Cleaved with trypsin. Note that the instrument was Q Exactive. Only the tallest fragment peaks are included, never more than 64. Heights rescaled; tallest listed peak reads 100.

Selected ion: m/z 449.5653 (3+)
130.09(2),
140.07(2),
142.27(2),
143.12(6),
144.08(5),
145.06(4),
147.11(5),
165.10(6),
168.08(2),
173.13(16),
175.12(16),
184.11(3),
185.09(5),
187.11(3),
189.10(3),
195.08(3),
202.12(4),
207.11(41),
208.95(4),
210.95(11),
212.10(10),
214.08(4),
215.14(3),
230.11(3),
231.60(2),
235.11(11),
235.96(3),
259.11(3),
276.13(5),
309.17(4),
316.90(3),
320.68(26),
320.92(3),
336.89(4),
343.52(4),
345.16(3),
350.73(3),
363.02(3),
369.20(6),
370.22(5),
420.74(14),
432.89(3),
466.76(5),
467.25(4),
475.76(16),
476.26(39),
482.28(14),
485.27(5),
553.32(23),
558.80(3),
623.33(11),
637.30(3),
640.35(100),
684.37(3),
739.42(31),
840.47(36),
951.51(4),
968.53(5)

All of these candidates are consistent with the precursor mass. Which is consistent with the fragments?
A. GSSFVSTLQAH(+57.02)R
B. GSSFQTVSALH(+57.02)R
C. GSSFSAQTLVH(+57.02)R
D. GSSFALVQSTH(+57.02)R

B; GSSFQTVSALH(+57.02)R. Matched b and y fragment ions: 4 for A, 12 for B, 4 for C and 4 for D.

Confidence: probable
What each peak is: 145.06 (b2); 175.12 (y1); 187.11 (int. VS); 202.12 (int. QT-CO); 207.11 (int. SF-CO); 212.10 (int. QT-H2O); 214.08 (b3-H2O); 230.11 (int. QT); 235.11 (int. SF); 276.13 (int. FQ); 320.68 (y5++); 369.20 (y2); 370.22 (y6++); 420.74 (y7++); 475.76 (y8-H2O++); 476.26 (y8-NH3++); 482.28 (y3); 553.32 (y4); 623.33 (y5-NH3); 640.35 (y5); 739.42 (y6); 840.47 (y7); 951.51 (y8-NH3); 968.53 (y8)